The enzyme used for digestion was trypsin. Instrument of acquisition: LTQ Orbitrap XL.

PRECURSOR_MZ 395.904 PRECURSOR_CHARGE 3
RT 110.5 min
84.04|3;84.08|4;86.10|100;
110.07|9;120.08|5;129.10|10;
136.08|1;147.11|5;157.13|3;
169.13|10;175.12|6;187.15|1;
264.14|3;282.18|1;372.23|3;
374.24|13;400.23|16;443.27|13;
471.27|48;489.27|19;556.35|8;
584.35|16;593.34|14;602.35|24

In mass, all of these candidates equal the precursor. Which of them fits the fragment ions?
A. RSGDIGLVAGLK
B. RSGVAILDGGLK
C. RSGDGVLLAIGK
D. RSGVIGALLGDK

Candidate B: RSGVAILDGGLK. The number of matched b and y ions is 2 for A, 8 for B, 2 for C and 3 for D.

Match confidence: very high
Fragment matches:
84.08 → imm K-17
86.10 → imm L/I
129.10 → y1-18
147.11 → y1
372.23 → a4
374.24 → y4
400.23 → b4
443.27 → y9(2+)
471.27 → b5
489.27 → y5
556.35 → a6
584.35 → b6
602.35 → y6